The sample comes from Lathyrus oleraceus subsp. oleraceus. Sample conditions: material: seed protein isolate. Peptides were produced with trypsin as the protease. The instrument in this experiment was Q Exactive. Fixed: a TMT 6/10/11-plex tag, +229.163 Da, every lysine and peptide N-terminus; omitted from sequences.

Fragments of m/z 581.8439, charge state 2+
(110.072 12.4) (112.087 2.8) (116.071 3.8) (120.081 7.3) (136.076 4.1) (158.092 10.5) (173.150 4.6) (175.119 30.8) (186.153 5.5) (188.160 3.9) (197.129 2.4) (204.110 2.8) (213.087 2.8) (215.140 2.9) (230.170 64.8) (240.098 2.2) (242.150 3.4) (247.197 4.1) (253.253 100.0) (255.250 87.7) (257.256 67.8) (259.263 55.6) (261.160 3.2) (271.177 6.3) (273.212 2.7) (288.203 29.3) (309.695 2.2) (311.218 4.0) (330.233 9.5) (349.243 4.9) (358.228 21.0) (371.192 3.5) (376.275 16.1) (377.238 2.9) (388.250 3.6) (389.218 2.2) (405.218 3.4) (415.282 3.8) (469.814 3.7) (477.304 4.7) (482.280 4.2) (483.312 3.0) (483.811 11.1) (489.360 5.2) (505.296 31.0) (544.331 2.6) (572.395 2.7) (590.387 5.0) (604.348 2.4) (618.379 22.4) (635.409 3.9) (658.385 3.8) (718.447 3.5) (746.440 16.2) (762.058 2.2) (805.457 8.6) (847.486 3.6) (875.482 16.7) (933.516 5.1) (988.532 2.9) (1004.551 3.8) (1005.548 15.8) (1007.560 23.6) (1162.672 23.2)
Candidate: QFLQEIR - 0.95
Mods: only the fixed ones
Molecular formula: C50[13C]4H88N13[15N]O14
Matched intensity: 39%
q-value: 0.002
Observed mass: 1161.673 Da
Stretches of unproven order: none
Identified fragments:
230.17,cleaved tag
505.30,b2
175.12,y1
288.20,y2
1162.67,parent
618.38,b3
358.23,b1
875.48,b5
746.44,b4
158.09,y1-NH3
330.23,a1
805.46,y6
120.08,F immonium
271.18,y2-NH3
590.39,a3
477.30,a2
658.39,y5
847.49,a5
371.19,int. LQE
718.45,a4
112.09,R-NH3 immonium
389.22,int. FLQ